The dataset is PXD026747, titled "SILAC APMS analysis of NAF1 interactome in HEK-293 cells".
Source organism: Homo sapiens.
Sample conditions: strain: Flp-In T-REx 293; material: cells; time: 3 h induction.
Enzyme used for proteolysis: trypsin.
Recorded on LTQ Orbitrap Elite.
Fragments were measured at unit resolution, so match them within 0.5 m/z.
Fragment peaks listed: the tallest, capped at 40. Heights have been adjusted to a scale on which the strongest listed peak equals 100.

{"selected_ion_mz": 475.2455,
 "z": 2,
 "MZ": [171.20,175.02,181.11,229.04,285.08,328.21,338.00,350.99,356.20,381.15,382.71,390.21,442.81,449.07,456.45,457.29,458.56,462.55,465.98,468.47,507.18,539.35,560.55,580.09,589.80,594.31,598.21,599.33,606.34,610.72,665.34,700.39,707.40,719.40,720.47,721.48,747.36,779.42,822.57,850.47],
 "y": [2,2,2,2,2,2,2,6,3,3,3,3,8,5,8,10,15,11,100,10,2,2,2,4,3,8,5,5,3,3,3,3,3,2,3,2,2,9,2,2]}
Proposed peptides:
* VANASYYR(+6) (prob. 99%)
Modified residues: a heavy SILAC label on R8; Calculated mass: 948.4761 Da; Error: +0.4 ppm; Explained intensity: 52%; Protein match: U2 snRNP-associated SURP motif-containing protein (U2SURP, O15042); Protein's organism: Homo sapiens
Assigned peaks: 181.11: y1, 507.18: y3, 594.31: y4, 665.34: y5, 779.42: y6, 390.21: y6²⁺, 850.47: y7, 171.20: b2, 285.08: b3, 356.20: b4, 606.34: b6, 465.98: precursor-H2O²⁺